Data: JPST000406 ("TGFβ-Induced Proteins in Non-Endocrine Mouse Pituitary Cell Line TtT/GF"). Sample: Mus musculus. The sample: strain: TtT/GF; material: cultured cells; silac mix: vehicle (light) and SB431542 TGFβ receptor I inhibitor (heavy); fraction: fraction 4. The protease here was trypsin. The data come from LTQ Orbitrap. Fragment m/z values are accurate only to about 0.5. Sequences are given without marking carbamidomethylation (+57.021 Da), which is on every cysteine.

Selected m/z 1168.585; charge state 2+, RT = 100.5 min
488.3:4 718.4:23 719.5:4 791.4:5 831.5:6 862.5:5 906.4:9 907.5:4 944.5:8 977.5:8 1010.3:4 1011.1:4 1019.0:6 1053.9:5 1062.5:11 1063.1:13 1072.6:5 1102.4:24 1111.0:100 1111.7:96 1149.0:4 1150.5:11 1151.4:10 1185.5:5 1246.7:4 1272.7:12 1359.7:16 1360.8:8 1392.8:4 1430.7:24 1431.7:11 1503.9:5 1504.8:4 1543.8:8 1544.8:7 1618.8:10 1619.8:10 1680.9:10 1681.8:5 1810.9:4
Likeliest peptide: DPSQVEHLASSLQLITECFR(+6) 0.99
Theoretical neutral mass: 2335.1574 Da
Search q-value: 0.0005
From protein: Ataxin-10 (Atxn10, P28658)
Position in protein: 67-86
Order not shown by the fragments: Q4-E6, T16-E17, C18-R20
Identified fragments: 488.3: y3, 718.4: y5, 719.5: y5 isotope, 831.5: y6, 906.4: b8, 907.5: b8 isotope, 944.5: y7, 977.5: b9, 1019.0: y17^2+, 1062.5: y18^2+, 1072.6: y8, 1111.0: y19^2+, 1185.5: y9, 1246.7: b12-18, 1272.7: y10, 1359.7: y11, 1360.8: y11 isotope, 1392.8: b13, 1430.7: y12, 1431.7: y12 isotope, 1543.8: y13, 1544.8: y13 isotope, 1618.8: b15, 1619.8: b15 isotope, 1680.9: y14, 1681.8: y14 isotope